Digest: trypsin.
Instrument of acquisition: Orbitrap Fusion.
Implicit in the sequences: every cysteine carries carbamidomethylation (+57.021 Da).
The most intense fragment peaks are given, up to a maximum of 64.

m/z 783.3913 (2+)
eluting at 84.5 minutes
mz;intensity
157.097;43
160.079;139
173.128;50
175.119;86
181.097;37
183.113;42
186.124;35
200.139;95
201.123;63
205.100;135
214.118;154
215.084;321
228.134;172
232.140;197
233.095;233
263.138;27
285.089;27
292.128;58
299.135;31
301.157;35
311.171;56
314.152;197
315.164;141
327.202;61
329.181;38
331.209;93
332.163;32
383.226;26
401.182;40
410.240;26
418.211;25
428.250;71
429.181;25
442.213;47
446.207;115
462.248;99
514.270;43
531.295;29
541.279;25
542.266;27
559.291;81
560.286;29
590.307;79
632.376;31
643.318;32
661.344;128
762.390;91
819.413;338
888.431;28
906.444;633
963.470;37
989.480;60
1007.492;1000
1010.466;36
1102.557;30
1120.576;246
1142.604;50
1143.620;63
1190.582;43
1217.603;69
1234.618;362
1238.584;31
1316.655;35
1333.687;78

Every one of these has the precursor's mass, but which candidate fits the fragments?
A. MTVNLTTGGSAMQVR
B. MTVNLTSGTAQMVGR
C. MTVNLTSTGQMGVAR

B: MTVNLTSGTAQMVGR. Number of matched b and y ions: 10 for A, 17 for B and 12 for C.

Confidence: 0.99
Assigned peaks: 157.10 internal VG, 173.13 internal TV-CO, 175.12 y1, 183.11 internal TV-H2O, 186.12 internal VN-CO, 200.14 internal NL-CO, 201.12 internal TV, 205.10 a2, 214.12 internal VN, 215.08 b2-H2O, 228.13 internal NL, 232.14 y2, 233.10 b2, 311.17 internal NLT-H2O, 314.15 b3-H2O, 315.16 internal TVN, 327.20 internal VNL, 329.18 internal NLT, 331.21 y3, 332.16 b3, 418.21 a4, 428.25 internal TVNL, 429.18 b4-NH3, 446.21 b4, 462.25 y4, 531.30 a5, 541.28 b5-H2O, 542.27 b5-NH3, 559.29 b5, 590.31 y5, 661.34 y6, 762.39 y7, 819.41 y8, 888.43 y9-H2O, 906.44 y9, 989.48 y10-H2O, 1007.49 y10, 1102.56 y11-H2O, 1120.58 y11, 1217.60 y12-NH3, 1234.62 y12, 1333.69 y13